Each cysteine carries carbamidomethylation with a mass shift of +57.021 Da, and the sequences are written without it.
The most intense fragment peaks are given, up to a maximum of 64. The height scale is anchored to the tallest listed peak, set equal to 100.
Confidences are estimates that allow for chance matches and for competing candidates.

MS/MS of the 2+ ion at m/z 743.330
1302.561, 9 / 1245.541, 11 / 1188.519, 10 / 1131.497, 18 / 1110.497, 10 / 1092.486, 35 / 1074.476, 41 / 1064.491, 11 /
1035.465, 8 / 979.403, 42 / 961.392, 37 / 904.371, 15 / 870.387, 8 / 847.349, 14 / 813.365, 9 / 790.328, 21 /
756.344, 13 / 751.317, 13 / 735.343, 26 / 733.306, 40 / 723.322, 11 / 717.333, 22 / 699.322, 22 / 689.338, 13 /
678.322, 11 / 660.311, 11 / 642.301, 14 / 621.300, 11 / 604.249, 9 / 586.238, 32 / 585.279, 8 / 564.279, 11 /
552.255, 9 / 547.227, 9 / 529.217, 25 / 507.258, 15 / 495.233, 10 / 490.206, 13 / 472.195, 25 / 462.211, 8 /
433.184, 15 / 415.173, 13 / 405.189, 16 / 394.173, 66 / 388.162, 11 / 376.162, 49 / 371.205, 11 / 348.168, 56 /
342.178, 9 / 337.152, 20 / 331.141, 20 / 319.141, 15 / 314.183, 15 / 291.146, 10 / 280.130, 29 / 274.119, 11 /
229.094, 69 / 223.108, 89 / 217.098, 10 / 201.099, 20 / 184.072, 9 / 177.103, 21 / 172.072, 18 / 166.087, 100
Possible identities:
1. GGGGFGGGGFGGGGIGGGGF (almost certain, 99%)
Calculated mass: 1484.6433 Da
Bond coverage: 17 of 19
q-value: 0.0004
Source protein: Keratin, type II cytoskeletal 1 (KRT1, P04264)
Organism: Homo sapiens
Neutral mass: 1484.645 Da
Order not fixed by the main ion series: none
Explained peaks: {"166.087": "y1+", "172.072": "b3+", "201.099": "a4+", "223.108": "y2+", "229.094": "b4+", "280.130": "y3+", "319.141": "y4-H2O+", "337.152": "y4+", "348.168": "a5+", "376.162": "b5+", "394.173": "y5+", "405.189": "a6+", "415.173": "b6-H2O+", "433.184": "b6+", "462.211": "a7+", "472.195": "b7-H2O+", "490.206": "b7+", "507.258": "y6+", "529.217": "b8-H2O+", "547.227": "b8+", "564.279": "y7+", "586.238": "b9-H2O+", "604.249": "b9+", "621.300": "y8+", "678.322": "y9+", "723.322": "a10+", "733.306": "b10-H2O+", "735.343": "y10+", "751.317": "b10+", "790.328": "b11-H2O+", "847.349": "b12-H2O+", "904.371": "b13-H2O+", "961.392": "b14-H2O+", "979.403": "b14+", "1064.491": "a15+", "1074.476": "b15-H2O+", "1092.486": "b15+", "1110.497": "y15+", "1131.497": "b16-H2O+", "1188.519": "b17-H2O+", "1245.541": "b18-H2O+", "1302.561": "b19-H2O+"}

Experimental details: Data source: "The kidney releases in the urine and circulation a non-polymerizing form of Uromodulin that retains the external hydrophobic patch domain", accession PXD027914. Taxonomy: Homo sapiens. Peptides were produced with chymotrypsin as the protease. Fragmentation used: HCD.